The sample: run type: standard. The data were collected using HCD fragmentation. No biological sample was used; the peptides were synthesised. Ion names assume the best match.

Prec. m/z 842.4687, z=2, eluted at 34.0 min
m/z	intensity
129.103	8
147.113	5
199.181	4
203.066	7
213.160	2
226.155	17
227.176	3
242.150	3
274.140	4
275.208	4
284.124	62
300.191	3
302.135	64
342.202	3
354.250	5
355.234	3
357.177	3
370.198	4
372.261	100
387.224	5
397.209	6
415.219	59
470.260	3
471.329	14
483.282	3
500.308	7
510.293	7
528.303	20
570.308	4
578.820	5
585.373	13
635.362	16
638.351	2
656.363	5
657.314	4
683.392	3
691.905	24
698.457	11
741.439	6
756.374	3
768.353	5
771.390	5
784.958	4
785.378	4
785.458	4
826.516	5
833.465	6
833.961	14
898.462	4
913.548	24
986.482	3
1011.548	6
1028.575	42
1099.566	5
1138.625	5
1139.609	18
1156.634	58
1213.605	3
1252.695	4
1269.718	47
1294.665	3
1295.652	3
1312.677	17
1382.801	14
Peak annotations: y1 +K at 147.113 | y2 +K at 275.208 | y3 +P at 372.261 | y4 +V at 471.329 | y5 +N at 585.373 | y6 +L at 698.457 | y7 +Q at 826.516 | y8 +S at 913.548 | y9 +D at 1028.575 | y10 +Q at 1156.634 | y10++ at 578.820 | y11 +L at 1269.718 | y11++ at 635.362 | y12 +L at 1382.801 | y12++ at 691.905 | y13++ +V at 741.439 | y14++ +S at 784.958 | b2 +DS at 203.066 | b3 +V at 302.135 | b4 +L at 415.219 | b5 +L at 528.303 | b6 +Q at 656.363 | b7 +D at 771.390 | b9 +SQ at 986.482 | b10 +L at 1099.566 | b11 +N at 1213.605 | b12 +V at 1312.677 | y1-H2O at 129.103 | y3-H2O at 354.250 | y3-NH3 at 355.234 | y9-NH3 at 1011.548 | y10-H2O at 1138.625 | y10-NH3 at 1139.609 | y10-NH3++ at 570.308 | y11-NH3 at 1252.695 | y12-NH3++ at 683.392 | b3-H2O at 284.124 | b4-H2O at 397.209 | b5-H2O at 510.293 | b6-H2O at 638.351 | b12-H2O at 1294.665 | b12-NH3 at 1295.652 | a3 at 274.140 | a4 at 387.224 | a5 at 500.308 | parent-H2O++ at 833.465 | parent-NH3++ at 833.961 | int LL-CO at 199.181 | int VL at 213.160 | int PK at 226.155 | int LL at 227.176 | int LQ at 242.150 | int SVL at 300.191 | int LQD at 357.177 | int LLQD at 470.260 | y14++ isotope at 785.458
Proposed peptide: DSVLLQDSQLNVPKK, 99%
Modified residues: none | Mass error: +1.5 ppm | Matched intensity: 96% | Precursor neutral mass: 1682.923 Da